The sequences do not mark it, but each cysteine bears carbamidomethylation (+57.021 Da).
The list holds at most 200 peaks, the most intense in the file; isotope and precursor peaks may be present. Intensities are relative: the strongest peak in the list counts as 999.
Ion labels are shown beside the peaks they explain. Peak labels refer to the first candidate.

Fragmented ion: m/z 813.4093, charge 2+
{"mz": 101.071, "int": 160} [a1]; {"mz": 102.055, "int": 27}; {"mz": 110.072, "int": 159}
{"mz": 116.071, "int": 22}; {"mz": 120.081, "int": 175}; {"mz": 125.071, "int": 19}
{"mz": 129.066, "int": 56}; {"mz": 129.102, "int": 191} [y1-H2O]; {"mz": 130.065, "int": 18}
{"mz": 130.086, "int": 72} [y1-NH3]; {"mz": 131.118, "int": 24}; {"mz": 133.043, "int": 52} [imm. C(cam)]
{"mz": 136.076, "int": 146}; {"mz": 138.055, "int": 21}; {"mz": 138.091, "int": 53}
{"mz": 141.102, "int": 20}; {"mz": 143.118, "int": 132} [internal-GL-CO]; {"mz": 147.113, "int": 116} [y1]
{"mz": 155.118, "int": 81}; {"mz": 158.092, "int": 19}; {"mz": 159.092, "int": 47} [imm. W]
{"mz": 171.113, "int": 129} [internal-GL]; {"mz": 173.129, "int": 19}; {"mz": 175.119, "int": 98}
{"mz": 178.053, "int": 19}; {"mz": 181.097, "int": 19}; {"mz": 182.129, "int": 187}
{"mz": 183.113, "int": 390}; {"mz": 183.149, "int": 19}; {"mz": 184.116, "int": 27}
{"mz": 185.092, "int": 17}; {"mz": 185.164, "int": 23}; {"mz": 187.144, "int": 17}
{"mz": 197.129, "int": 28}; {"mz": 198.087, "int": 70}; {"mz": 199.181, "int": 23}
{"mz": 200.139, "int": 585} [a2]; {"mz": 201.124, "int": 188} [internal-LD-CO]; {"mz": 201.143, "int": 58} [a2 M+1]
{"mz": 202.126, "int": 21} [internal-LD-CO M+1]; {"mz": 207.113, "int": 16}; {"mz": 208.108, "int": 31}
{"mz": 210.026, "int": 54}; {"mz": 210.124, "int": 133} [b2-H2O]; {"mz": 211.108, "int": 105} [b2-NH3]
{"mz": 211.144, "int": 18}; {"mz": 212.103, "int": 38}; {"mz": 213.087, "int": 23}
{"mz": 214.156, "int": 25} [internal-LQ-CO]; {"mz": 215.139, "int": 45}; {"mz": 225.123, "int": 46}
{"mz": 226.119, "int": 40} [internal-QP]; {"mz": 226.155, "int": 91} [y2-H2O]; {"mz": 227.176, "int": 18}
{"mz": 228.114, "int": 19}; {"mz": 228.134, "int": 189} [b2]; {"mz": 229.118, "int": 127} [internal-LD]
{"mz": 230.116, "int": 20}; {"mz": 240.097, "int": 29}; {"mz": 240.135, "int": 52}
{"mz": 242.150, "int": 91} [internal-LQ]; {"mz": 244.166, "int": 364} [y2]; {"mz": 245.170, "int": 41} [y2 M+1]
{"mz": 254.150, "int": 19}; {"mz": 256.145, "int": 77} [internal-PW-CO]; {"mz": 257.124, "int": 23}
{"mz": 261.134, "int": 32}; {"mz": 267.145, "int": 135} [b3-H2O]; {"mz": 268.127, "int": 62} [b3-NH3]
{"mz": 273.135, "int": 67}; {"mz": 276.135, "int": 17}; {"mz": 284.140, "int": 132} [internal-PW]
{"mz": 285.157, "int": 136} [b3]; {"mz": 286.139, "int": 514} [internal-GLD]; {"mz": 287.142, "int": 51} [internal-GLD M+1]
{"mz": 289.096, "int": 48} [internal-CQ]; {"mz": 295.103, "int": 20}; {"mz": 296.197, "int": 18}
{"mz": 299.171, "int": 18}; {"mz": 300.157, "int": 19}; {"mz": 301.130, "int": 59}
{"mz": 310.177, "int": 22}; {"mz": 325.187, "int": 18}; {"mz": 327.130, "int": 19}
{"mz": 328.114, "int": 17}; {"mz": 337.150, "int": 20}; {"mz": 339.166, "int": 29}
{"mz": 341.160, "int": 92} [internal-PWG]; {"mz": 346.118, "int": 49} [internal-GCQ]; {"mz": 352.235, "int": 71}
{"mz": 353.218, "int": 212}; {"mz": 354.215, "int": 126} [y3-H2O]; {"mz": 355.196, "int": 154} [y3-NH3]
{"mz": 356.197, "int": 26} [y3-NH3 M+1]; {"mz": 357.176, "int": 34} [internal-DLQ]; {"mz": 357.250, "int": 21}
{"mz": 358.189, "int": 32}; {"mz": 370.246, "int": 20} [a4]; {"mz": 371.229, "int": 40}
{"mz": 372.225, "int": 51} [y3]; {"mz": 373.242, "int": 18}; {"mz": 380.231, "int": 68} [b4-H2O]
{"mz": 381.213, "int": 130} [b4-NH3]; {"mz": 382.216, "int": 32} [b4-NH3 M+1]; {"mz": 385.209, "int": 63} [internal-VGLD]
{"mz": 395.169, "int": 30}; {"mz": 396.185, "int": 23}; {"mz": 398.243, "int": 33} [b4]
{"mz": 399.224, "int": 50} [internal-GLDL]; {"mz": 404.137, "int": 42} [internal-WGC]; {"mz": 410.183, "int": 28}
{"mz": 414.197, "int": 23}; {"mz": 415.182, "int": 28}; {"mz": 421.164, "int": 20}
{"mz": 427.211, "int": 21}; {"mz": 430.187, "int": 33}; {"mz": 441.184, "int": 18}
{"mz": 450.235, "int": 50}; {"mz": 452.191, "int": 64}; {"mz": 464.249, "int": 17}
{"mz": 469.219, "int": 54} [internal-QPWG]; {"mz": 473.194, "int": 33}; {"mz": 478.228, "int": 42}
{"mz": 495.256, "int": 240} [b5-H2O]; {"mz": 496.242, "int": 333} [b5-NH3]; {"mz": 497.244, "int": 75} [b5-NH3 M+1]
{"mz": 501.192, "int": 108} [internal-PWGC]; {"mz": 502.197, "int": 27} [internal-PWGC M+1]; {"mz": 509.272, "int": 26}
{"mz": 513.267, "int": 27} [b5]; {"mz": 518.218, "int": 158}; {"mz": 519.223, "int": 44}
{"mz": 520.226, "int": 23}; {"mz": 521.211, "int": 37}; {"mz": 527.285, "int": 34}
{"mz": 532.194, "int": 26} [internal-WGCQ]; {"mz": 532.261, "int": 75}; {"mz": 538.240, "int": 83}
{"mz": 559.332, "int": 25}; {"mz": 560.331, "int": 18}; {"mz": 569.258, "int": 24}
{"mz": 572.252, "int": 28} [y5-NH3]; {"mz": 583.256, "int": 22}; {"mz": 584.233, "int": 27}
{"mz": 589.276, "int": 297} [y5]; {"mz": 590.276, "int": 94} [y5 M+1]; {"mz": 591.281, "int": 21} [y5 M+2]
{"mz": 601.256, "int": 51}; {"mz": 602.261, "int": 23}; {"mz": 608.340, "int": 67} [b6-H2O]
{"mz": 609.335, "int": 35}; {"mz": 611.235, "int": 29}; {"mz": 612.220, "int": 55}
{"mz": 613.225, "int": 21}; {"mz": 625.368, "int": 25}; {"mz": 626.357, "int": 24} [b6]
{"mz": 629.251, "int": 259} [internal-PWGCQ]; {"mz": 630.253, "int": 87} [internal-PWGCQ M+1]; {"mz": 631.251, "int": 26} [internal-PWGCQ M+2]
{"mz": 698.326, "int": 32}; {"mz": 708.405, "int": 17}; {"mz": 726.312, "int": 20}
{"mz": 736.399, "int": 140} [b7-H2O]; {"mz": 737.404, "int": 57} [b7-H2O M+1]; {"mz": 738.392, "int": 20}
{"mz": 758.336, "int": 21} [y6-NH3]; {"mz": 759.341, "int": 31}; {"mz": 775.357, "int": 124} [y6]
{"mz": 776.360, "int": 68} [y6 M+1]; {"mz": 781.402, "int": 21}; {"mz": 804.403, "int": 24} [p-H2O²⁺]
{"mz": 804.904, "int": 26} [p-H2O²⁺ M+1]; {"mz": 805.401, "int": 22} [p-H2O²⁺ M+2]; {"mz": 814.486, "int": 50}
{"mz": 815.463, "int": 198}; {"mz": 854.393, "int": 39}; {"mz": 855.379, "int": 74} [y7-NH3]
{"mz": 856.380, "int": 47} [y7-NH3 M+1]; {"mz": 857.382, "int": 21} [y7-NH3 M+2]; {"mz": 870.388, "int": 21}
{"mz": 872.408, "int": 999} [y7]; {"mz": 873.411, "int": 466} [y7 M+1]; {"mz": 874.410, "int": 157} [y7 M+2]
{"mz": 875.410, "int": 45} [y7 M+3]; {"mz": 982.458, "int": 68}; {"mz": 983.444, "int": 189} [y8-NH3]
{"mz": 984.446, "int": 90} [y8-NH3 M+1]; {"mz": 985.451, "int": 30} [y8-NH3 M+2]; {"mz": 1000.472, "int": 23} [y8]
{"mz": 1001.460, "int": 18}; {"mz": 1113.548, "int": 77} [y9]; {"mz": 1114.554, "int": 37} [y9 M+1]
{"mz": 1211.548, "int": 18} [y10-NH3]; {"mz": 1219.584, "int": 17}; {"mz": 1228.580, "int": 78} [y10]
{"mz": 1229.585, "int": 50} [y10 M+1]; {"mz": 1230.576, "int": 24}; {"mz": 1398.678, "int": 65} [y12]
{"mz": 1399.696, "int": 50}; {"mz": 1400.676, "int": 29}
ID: QVGLDLQPWGCQPK
Conf.: high, 99%
Alternatives: none found
Chemical formula: C72H112N20O21S | Calculated mass: 1624.8032 Da | Precursor error: +0.5 ppm | Organism: Homo sapiens | Order taken from the database: Q1-V2, G10-C11

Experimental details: Species of origin: Homo sapiens. Conditions of this sample: material: ejaculated spermatozoa. Precursors were fragmented using HCD.